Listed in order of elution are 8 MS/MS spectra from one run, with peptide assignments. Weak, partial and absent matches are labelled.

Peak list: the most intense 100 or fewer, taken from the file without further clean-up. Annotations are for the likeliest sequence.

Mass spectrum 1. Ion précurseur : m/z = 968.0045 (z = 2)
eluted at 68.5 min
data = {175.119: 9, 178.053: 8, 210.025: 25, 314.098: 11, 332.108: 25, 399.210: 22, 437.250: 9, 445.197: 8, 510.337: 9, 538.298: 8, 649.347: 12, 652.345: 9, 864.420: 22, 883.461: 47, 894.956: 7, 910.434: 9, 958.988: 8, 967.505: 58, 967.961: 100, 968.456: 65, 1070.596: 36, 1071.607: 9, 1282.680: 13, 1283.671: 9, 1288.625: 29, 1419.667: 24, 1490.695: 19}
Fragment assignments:
| m/z | ion |
|---|---|
| 967.51 | parent²⁺ |
| 1070.60 | y9 |
| 864.42 | b8 |
| 1282.68 | y11 |
| 437.25 | b4 |
| 1071.61 | y9 iso1 |
| 652.35 | b6 |
| 510.34 | y4 |
| 538.30 | b5 |
| 958.99 | parent-NH3²⁺ |
Candidates, best first:
* VVTHTNPDPDGYKHILK as its M+1 isotope	very likely
Modifications: none | Calculated monoisotopic mass: 1933.0058 Da

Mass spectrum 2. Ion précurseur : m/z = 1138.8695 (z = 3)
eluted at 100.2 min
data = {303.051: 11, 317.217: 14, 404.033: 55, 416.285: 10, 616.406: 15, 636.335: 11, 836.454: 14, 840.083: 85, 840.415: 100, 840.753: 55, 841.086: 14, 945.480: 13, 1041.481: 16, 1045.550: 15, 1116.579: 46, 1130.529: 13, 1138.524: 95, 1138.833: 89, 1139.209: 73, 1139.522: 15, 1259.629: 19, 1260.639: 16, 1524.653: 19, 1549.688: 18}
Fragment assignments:
| m/z | ion |
|---|---|
| 1116.58 | y11 |
| 1524.65 | b15 |
| 1549.69 | y30-NH3²⁺ |
| 616.41 | y6 |
| 1045.55 | y10 |
| 317.22 | y3 |
| 836.45 | b8 |
| 945.48 | y18²⁺ |
| 636.34 | b6 |
| 416.29 | y4 |
Candidates, best first:
* KLGSSYLSGDDDNGDTKQDDSVANAEDSLVVAK as its M+1 isotope	likely
* KLGSSYLSGDDDN[Deamidated]GDTKQDDSVANAEDSLVVAK	long shot
The extra dalton could be deamidation or an isotope peak.
From protein: Probable methyltransferase PMT8 (At1g04430, Q940J9) | Organism: Arabidopsis thaliana

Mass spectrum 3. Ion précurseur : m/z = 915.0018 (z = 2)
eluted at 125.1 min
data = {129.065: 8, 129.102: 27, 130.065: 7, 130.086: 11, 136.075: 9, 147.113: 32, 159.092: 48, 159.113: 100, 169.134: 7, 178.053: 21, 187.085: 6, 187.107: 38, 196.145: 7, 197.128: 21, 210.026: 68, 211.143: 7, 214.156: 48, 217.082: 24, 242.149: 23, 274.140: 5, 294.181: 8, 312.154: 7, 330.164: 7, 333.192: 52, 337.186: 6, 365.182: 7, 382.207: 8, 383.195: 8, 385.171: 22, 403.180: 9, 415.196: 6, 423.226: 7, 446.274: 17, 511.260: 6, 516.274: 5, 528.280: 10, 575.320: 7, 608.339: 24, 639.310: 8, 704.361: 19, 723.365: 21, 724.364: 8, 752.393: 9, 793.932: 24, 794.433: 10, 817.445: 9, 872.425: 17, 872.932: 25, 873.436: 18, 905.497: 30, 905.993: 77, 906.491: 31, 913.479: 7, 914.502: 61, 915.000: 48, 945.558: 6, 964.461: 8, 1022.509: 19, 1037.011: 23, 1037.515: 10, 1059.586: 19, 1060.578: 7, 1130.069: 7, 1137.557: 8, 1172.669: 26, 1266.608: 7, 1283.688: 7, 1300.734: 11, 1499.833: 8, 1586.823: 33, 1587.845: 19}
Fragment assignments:
| m/z | ion |
|---|---|
| 905.99 | parent-NH3²⁺ |
| 914.50 | parent²⁺ |
| 333.19 | y2 |
| 159.09 | immonium W |
| 214.16 | a2 |
| 915.00 | parent²⁺ iso1 |
| 147.11 | y1 |
| 906.49 | parent-NH3²⁺ iso1 |
| 905.50 | parent-H2O²⁺ |
| 129.10 | y1-H2O |
| 1172.67 | y9 |
| 793.93 | y13²⁺ |
| 242.15 | b2 |
| 704.36 | y5 |
| 1059.59 | y8 |
| 446.27 | y3 |
| 130.09 | y1-NH3 |
| 1300.73 | y10 |
| 528.28 | b5 |
| 794.43 | y13²⁺ iso1 |
| 817.45 | y6 |
| 752.39 | b7-NH3 |
| 383.20 | b4-NH3 |
| 639.31 | b6-NH3 |
| 1499.83 | y12 |
| 382.21 | b4-H2O |
| 1283.69 | y10-NH3 |
| 312.15 | b3-NH3 |
| 575.32 | y4 |
| 415.20 | internal SAQQ |
Candidates, best first:
* QISAQQINKIEELWK as its M+1 isotope	near certain
Modifications: none | Calculated monoisotopic mass: 1826.9890 Da | From protein: Regulator of nonsense transcripts 1 homolog (UPF1, Q9FJR0) | Organism: Arabidopsis thaliana

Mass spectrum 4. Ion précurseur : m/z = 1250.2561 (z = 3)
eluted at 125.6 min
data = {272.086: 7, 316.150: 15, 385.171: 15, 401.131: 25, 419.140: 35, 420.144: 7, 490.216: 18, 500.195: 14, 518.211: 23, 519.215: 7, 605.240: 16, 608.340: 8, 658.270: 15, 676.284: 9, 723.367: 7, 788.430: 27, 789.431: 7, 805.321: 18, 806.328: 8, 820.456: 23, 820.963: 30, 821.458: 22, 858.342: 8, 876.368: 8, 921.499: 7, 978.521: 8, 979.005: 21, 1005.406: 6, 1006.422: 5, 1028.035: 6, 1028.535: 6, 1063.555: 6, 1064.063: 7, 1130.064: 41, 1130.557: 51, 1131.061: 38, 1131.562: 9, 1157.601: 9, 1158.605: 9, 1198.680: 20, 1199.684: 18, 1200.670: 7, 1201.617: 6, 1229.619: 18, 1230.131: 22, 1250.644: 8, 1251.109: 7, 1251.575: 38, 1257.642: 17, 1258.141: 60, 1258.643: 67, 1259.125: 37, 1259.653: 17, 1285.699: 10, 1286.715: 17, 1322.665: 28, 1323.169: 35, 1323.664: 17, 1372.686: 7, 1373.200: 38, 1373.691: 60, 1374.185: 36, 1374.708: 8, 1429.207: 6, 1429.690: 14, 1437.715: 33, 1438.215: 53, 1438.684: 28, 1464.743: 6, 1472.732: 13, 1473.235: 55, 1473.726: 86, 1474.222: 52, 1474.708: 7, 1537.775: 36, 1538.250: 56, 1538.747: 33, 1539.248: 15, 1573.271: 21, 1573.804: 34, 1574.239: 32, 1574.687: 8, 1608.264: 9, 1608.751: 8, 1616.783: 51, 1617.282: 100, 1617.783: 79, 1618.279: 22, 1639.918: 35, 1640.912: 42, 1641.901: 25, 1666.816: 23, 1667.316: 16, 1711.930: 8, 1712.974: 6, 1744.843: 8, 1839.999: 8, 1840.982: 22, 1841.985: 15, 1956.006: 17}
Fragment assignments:
| m/z | ion |
|---|---|
| 1617.28 | b33²⁺ iso1 |
| 1617.78 | b33²⁺ iso2 |
| 1616.78 | b33²⁺ |
| 1640.91 | y15 iso1 |
| 419.14 | b4 |
| 1639.92 | y15 |
| 820.96 | y15²⁺ iso1 |
| 788.43 | y7 |
| 1641.90 | y15 iso2 |
| 401.13 | b4-H2O |
| 518.21 | b5 |
| 820.46 | y15²⁺ |
| 821.46 | y15²⁺ iso2 |
| 1618.28 | b33²⁺ iso3 |
| 1198.68 | y11 |
| 490.22 | a5 |
| 1199.68 | y11 iso1 |
| 805.32 | b8 |
| 1257.64 | y25²⁺ |
| 605.24 | b6 |
| 316.15 | internal SEV |
| 658.27 | b7-H2O |
| 500.20 | b5-H2O |
| 1472.73 | y29²⁺ |
| 1285.70 | y12 |
| 676.28 | b7 |
| 1608.26 | b33-NH3²⁺ |
| 876.37 | b9 |
| 1840.00 | y17 |
| 806.33 | b8 iso1 |
| 858.34 | b9-H2O |
| 420.14 | b4 iso1 |
| 789.43 | y7 iso1 |
| 519.22 | b5 iso1 |
| 1372.69 | y27²⁺ |
| 272.09 | b3-H2O |
| 1005.41 | b10 |
Candidates, best first:
* N[Deamidated]SSEVSAEAETEGGSSTAVDEAPKESPSLISALNVER	likely

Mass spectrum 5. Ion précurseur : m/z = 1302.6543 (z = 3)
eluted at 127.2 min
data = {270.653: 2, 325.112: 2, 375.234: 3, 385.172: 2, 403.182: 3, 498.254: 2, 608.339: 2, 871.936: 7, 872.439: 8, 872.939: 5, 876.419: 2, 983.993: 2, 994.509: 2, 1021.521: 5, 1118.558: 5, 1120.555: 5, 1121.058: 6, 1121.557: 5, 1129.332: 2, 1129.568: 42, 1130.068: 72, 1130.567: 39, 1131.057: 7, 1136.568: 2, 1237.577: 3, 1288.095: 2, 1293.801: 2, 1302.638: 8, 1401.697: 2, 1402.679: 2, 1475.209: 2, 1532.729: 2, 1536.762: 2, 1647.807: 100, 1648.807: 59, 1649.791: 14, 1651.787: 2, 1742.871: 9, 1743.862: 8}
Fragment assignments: none
Candidates, best first: no reliable match

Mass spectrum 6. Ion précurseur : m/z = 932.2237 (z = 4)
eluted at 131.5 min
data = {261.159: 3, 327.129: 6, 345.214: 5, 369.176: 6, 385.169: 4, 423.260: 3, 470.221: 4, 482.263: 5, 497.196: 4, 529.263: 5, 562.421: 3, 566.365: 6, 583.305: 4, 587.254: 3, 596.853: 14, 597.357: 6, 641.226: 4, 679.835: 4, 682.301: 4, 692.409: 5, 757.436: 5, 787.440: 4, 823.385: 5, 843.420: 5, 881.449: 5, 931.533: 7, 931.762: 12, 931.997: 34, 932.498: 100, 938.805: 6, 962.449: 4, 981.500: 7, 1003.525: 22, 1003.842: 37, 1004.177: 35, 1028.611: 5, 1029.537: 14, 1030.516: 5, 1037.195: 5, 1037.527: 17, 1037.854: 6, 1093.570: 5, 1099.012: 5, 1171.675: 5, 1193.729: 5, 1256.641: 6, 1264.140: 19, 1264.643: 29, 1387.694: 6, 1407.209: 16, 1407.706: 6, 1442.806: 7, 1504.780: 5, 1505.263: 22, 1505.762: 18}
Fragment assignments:
| m/z | ion |
|---|---|
| 1264.64 | y22²⁺ iso1 |
| 1003.53 | y27³⁺ |
| 1264.14 | y22²⁺ |
| 1037.53 | y28³⁺ iso1 |
| 1029.54 | y8 |
| 1256.64 | y10 |
| 369.18 | internal PVGD |
| 1387.69 | y11 |
| 1037.85 | y28³⁺ iso2 |
| 1037.20 | y28³⁺ |
| 529.26 | b5 |
| 482.26 | internal PVGDL |
| 1504.78 | y27²⁺ |
| 843.42 | y14²⁺ |
| 1093.57 | y19²⁺ |
| 583.31 | internal PEDKL |
| 470.22 | internal PEDK |
| 423.26 | y3 |
Candidates, best first:
* ALENTSTPVGDLPEDKLTTGQGLMQVDKAYEYLK as its M+1 isotope	very likely
Modifications: none | Calculated monoisotopic mass: 3723.8553 Da

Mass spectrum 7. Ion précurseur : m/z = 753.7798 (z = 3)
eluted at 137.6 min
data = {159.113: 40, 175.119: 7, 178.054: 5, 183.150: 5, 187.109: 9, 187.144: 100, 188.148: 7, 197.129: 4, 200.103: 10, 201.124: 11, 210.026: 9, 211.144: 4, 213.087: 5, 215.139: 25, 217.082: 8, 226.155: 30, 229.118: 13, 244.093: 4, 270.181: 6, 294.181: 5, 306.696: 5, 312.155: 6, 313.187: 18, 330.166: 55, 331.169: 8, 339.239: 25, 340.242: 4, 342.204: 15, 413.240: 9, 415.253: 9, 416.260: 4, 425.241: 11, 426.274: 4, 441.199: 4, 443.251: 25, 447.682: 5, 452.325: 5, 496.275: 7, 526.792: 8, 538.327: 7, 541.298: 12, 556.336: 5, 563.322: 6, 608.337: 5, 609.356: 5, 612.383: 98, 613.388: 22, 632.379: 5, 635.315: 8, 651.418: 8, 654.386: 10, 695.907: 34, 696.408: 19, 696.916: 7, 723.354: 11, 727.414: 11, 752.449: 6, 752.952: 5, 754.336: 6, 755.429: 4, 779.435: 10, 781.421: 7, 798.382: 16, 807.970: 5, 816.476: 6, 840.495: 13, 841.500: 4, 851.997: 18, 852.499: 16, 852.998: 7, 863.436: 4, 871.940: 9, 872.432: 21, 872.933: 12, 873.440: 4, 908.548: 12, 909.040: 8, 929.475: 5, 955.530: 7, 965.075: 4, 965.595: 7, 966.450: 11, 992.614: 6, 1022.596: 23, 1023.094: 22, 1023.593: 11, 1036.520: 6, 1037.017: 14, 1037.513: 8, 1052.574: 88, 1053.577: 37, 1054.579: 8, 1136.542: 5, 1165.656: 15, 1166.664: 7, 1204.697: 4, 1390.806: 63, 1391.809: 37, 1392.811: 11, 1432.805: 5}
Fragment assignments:
| m/z | ion |
|---|---|
| 187.14 | a2 |
| 612.38 | y5 |
| 1052.57 | y9 |
| 1390.81 | y12 |
| 330.17 | b3 |
| 1391.81 | y12 iso1 |
| 1053.58 | y9 iso1 |
| 695.91 | y12²⁺ |
| 226.16 | internal PK |
| 215.14 | b2 |
| 339.24 | internal IPK |
| 443.25 | b4 |
| 1022.60 | y18²⁺ |
| 613.39 | y5 iso1 |
| 1023.09 | y18²⁺ iso1 |
| 696.41 | y12²⁺ iso1 |
| 852.00 | y15²⁺ |
| 313.19 | internal LAQ |
| 852.50 | y15²⁺ iso1 |
| 342.20 | internal IDL |
| 1165.66 | y10 |
| 229.12 | internal ID |
| 840.50 | y7 |
| 908.55 | y16²⁺ |
| 1023.59 | y18²⁺ iso2 |
| 1392.81 | y12 iso2 |
| 201.12 | internal ID-CO |
| 727.41 | y6 |
| 425.24 | b4-H2O |
| 200.10 | internal AQ |
| 413.24 | internal DLLA |
| 415.25 | a4 |
| 526.79 | y9²⁺ |
| 1054.58 | y9 iso2 |
| 331.17 | b3 iso1 |
| 955.53 | y8 |
| 175.12 | y1 |
| 538.33 | b5-H2O |
| 853.00 | y15²⁺ iso2 |
| 188.15 | a2 iso1 |
| 1166.66 | y10 iso1 |
| 312.16 | b3-H2O |
| 816.48 | y14²⁺ |
| 183.15 | internal IP-CO |
| 306.70 | y5²⁺ |
| 556.34 | b5 |
| 609.36 | b6-H2O |
| 213.09 | internal PD |
| 452.33 | internal IPKL |
| 807.97 | y14-NH3²⁺ |
| 841.50 | y7 iso1 |
| 755.43 | b7 |
| 197.13 | b2-H2O |
| 211.14 | internal IP |
| 441.20 | internal PDID |
| 340.24 | internal IPK iso1 |
| 426.27 | internal LLAQ |
| 416.26 | a4 iso1 |
| 965.08 | y17²⁺ |
Candidates, best first:
* TIDLLAQIPKLPDIDPVLQR as its M+1 isotope	near certain
Modifications: none | Calculated monoisotopic mass: 2257.3046 Da

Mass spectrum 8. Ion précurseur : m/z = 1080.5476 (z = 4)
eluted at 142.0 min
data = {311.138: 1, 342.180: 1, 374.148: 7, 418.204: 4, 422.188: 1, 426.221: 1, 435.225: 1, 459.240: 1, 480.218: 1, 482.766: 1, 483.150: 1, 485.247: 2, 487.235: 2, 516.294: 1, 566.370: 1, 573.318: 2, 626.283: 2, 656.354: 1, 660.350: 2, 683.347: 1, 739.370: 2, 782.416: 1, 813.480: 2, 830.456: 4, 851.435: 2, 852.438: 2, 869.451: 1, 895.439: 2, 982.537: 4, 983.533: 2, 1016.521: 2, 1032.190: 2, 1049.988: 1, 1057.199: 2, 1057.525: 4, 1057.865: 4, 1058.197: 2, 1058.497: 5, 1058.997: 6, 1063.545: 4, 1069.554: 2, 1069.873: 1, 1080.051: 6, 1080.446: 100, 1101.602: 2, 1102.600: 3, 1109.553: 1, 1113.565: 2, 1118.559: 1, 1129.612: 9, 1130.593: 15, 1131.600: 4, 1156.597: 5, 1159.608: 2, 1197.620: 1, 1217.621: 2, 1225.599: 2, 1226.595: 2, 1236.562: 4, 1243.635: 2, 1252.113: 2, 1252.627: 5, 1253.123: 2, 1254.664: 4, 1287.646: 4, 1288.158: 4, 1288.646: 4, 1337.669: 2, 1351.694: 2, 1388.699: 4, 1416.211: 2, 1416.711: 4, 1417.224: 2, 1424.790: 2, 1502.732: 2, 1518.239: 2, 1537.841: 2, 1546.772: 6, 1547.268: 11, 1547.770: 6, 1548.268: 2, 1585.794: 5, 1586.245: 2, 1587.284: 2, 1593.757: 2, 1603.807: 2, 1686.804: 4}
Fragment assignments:
| m/z | ion |
|---|---|
| 1547.27 | y29²⁺ iso1 |
| 374.15 | b3 |
| 1547.77 | y29²⁺ iso2 |
| 1546.77 | y29²⁺ |
| 1156.60 | y11 |
| 418.20 | y4 |
| 1287.65 | y23²⁺ |
| 1288.16 | y23²⁺ iso1 |
| 1416.71 | y26²⁺ iso1 |
| 1548.27 | y29²⁺ iso3 |
| 1225.60 | b10 |
| 487.24 | b4 |
| 1226.60 | b10 iso1 |
| 1252.11 | y22²⁺ |
| 1416.21 | y26²⁺ |
| 1417.22 | y26²⁺ iso2 |
| 1109.55 | y20²⁺ |
| 459.24 | a4 |
Candidates, best first:
* MQNISDIYFIGGFGTVAWVDVKEYEGLQPDKIAVDGGER as its M+2 isotope	very likely
Modifications: none | Calculated monoisotopic mass: 4316.1100 Da

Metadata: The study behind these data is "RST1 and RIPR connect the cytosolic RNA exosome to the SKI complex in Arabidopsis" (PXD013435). Taxon: Arabidopsis thaliana. Sample details: strain: Col-0; material: flower buds. The peptides come from proteins digested with trypsin. Spectrometer: Q Exactive.